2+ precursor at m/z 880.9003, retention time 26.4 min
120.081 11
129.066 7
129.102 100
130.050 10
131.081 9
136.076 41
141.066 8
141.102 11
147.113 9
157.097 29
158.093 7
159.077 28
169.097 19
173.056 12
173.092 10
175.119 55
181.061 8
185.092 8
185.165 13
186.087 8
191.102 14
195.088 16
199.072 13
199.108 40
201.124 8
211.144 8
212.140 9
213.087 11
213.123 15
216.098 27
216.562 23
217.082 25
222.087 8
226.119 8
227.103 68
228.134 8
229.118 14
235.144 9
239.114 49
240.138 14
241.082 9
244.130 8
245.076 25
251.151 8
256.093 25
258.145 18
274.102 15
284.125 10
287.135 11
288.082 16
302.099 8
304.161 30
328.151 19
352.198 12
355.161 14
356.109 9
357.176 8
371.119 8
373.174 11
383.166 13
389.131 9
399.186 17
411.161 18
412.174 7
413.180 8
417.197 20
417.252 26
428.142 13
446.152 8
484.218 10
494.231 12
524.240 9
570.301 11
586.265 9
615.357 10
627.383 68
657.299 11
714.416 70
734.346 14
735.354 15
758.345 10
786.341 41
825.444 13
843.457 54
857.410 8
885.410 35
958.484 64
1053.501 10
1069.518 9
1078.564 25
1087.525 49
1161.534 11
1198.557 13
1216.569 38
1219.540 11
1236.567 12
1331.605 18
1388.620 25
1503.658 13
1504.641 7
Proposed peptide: VGTDGDEEDESPIIER
How sure: very likely
Calculated mass: 1759.7748 Da; Error: +6.4 ppm; Matched intensity: 42%; Cleavages seen: 12 of 15; Measured neutral mass: 1759.786 Da; Order not shown by the fragments: V1-G2, P12-I14
Peak identities: 129.102 [a2] | 157.097 [b2] | 158.093 [y1-NH3] | 175.119 [y1] | 256.093 [int GTD-H2O] | 258.145 [b3] | 274.102 [int GTD] | 287.135 [y2-NH3] | 288.082 [int DGD] | 302.099 [int GDE] | 304.161 [y2] | 355.161 [b4-H2O] | 373.174 [b4] | 389.131 [int TDGD] | 627.383 [y5] | 657.299 [y11-H2O 2+] | 714.416 [y6] | 825.444 [y7-H2O] | 843.457 [y7] | 958.484 [y8] | 1069.518 [y9-H2O] | 1087.525 [y9] | 1198.557 [y10-H2O] | 1216.569 [y10] | 1331.605 [y11] | 1388.620 [y12] | 1503.658 [y13]

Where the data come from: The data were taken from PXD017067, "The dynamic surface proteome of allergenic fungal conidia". The sample: organism: Alternaria alternata; material: resting conidia. Proteolysis: trypsin. Instrument for these spectra: Q Exactive.